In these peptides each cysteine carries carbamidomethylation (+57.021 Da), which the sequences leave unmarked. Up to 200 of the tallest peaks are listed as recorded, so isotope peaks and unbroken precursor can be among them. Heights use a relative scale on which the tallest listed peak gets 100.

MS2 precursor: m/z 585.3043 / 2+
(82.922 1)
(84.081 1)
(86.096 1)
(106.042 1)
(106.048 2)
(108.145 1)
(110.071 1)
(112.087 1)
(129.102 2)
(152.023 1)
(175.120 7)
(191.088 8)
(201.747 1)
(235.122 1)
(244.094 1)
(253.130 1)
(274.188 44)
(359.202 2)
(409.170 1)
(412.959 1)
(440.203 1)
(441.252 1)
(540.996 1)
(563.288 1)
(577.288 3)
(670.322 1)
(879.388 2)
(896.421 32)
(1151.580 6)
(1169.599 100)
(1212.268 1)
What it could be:
1. RLTESGHDVR: very likely, 90%
PTMs: none
Backbone bonds with an ion: 3 of 9
Taxon: Streptomyces rimosus
Neutral mass: 1168.594 Da
Interpreted peaks:
m/z 1169.599: p
m/z 274.188: y2
m/z 896.421: b8
m/z 175.120: y1
m/z 879.388: b8-NH3
m/z 670.322: y6
m/z 112.087: imm(R-NH3)
m/z 110.071: imm(H)
m/z 440.203: b8-NH3++
m/z 86.096: imm(L/I)

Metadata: Derived from Streptomyces rimosus subsp. rimosus. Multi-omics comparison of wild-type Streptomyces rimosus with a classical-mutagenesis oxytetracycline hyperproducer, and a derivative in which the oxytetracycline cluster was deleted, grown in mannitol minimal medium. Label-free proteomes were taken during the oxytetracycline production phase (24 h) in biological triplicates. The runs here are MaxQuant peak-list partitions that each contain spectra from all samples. Sample details: material: cells. enzyme=trypsin. Instrument used: Q Exactive HF. Where isotope peaks gave a fragment's charge, it was converted to its singly charged m/z.